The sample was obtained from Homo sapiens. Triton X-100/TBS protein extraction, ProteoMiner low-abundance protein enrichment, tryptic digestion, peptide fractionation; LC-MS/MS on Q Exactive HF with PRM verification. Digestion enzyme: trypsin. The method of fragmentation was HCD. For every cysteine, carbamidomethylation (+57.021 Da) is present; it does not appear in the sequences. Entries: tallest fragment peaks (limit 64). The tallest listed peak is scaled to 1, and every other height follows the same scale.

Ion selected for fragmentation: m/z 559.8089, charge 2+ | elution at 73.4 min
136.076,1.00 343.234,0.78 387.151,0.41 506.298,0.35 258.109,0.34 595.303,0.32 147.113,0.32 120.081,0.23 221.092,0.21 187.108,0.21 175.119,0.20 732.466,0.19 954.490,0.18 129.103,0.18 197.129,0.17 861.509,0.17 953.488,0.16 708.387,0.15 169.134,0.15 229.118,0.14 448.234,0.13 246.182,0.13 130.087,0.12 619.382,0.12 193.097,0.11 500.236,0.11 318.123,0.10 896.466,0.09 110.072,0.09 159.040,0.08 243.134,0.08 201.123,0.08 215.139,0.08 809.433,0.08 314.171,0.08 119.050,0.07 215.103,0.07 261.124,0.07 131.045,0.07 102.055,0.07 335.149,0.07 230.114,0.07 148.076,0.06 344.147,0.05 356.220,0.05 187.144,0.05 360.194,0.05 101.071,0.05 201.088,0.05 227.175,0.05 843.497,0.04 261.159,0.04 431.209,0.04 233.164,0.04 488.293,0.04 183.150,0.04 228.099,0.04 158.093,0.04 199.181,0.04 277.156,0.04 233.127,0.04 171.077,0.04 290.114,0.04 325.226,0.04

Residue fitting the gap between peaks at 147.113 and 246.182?
With a residue mass of 99.068, valine (V) matches the gap of 99.069.

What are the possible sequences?
[Carbamyl]-DVELLYPVK
P(correct): 0.99
Competing matches: none found

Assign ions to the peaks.
y1 at 147.113, y2 at 246.182, y3 at 343.234, y4 at 506.298, y5 at 619.382, y6 at 732.466, y7 at 861.509, b1 at 159.040, b2 at 258.109, b3 at 387.151, b4 at 500.236, y1-H2O at 129.103, y1-NH3 at 130.087, y3-H2O at 325.226, y7-H2O at 843.497, b8-H2O at 954.490, a1 at 131.045, a2 at 230.114, internal PV-CO at 169.134, internal PV at 197.129, internal LL-CO at 199.181, internal VE-CO at 201.123, internal EL-CO at 215.139, internal LL at 227.175, internal VE at 229.118, internal YP-CO at 233.127, internal EL at 243.134, internal YP at 261.124, internal LY at 277.156, internal ELL at 356.220, internal YPV at 360.194, immonium E at 102.055, immonium Y at 136.076